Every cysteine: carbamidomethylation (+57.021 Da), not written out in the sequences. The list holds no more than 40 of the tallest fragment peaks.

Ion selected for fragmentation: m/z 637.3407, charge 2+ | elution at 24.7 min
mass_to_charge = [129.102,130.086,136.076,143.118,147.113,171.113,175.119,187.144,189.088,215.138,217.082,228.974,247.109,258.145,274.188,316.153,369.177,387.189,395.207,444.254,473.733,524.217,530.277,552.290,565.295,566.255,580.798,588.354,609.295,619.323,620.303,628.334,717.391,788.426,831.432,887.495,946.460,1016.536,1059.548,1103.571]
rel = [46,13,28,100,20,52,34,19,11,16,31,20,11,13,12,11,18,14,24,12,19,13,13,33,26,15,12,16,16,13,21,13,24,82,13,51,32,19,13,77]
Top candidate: AVSQ[Deamidated]VAELRGDK
ID confidence: 0.99
PTMs: deamidation on Q4; Molecular formula: C53H92N16O20; Calculated monoisotopic mass: 1272.6674 Da; Matched intensity: 64%; Backbone bonds with an ion: 7 of 11; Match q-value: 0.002; Residues whose order the peaks leave open: A1-V2, L8-D11
Annotation: 147.113 = y1 +K | 588.354 = y5 | 717.391 = y6 +E | 788.426 = y7 +A | 887.495 = y8 +V | 444.254 = y8^2+ | 1016.536 = y9 +Q[Deamidated] | 1103.571 = y10 +S | 552.290 = y10^2+ | 171.113 = b2 +AV | 258.145 = b3 +S | 387.189 = b4 +Q[Deamidated] | 129.102 = y1-H2O | 130.086 = y1-NH3 | 369.177 = b4-H2O | 143.118 = a2 | 628.334 = p-H2O^2+ | 189.088 = internal SQ[Deamidated]-CO | 217.082 = internal SQ[Deamidated] | 316.153 = internal VSQ[Deamidated]

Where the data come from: The protein sample was treated with trypsin for digestion. The peptide ions were fragmented by HCD; the mass spectrometer was Orbitrap Exploris 480.